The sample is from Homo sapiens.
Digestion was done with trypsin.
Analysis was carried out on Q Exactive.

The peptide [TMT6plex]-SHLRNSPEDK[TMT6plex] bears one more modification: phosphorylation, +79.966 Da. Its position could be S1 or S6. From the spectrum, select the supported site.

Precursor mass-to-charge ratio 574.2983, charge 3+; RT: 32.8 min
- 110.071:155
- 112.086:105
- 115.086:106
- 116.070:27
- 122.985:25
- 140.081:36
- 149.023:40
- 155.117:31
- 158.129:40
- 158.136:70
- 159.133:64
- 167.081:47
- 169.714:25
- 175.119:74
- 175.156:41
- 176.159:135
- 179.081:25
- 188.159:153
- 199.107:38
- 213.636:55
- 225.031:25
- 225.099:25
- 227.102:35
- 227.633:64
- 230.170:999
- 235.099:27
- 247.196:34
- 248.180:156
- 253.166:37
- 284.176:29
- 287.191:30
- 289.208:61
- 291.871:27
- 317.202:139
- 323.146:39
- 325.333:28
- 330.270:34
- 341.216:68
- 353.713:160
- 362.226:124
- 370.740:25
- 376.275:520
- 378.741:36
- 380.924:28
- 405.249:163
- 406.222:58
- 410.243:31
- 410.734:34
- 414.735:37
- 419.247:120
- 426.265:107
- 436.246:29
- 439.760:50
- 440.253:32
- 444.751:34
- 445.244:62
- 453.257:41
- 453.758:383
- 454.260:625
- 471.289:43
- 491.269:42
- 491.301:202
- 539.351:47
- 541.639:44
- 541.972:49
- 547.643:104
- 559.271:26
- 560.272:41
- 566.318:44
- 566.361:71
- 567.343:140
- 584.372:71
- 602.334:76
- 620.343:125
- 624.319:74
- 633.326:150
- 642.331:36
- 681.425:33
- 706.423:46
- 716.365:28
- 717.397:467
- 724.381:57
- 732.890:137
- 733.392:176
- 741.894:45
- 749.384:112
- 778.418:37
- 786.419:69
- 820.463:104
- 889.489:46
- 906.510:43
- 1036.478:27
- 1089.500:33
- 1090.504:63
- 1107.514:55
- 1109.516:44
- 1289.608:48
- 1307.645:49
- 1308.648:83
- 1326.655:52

The modified site is S6, giving [TMT6plex]-SHLRNS[Phospho]PEDK[TMT6plex]. S6 accounts for b1 at 317.202, b2 at 454.260 and b3 at 567.343, which S1 cannot do.

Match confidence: 99%
Annotation: 110.071 immonium H | 112.086 immonium R-NH3 | 199.107 internal-PE-CO | 227.102 internal-PE | 227.633 b2++ | 230.170 whole tag | 284.176 b3++ | 289.208 a1 | 317.202 b1 | 353.713 b4-NH3++ | 362.226 b4++ | 376.275 y1 | 410.243 b5-H2O++ | 410.734 b5-NH3++ | 419.247 b5++ | 426.265 a2 | 436.246 b2-H2O | 453.758 b6-H3PO4++ | 454.260 b2 | 491.301 y2 | 539.351 a3 | 541.639 p-H3PO4+++ | 541.972 p-H3PO4+++ M+1 | 567.343 b3 | 602.334 y3-H2O | 620.343 y3 | 624.319 b9-H3PO4++ | 706.423 b4-NH3 | 717.397 y4 | 786.419 y5-H3PO4 | 820.463 b5-NH3 | 906.510 b6-H3PO4